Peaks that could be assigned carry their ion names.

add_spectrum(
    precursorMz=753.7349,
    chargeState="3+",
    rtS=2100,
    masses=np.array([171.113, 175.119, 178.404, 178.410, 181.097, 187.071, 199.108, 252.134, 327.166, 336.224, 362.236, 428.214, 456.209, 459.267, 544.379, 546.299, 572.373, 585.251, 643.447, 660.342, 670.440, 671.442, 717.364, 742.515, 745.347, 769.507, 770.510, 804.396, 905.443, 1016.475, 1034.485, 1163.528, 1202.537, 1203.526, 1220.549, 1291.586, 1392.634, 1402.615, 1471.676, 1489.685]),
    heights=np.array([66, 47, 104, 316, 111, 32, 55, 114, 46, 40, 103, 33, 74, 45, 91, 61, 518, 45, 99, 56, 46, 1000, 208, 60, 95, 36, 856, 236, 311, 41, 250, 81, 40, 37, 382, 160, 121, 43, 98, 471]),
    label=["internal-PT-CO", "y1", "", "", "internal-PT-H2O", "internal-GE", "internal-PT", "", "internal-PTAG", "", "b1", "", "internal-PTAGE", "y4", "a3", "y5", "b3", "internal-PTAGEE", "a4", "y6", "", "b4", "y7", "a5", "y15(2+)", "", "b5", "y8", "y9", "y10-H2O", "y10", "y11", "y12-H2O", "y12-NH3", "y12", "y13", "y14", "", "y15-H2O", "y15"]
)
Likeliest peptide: (tmtpro)-GPIVVPTAGEETSGNSGNLR, very high
PTMs: a TMTpro tag on the N-terminus; Bond coverage: 16 of 19; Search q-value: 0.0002; Taxon: Homo sapiens; Neutral mass: 2258.183 Da

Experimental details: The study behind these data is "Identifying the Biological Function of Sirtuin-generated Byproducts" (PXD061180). The sample was obtained from Homo sapiens. Experimental condition: strain: HCT116; material: cell lysate; extract: soluble fraction after 48-58 °C heat gradient; multiplexed treatments: water control, O-acetyl-ADP-ribose, ADP-ribose, nicotinamide, NAD, AMP (1 mM each). Digestion protease: trypsin. Instrument: Orbitrap Fusion Lumos (fragmentation by HCD).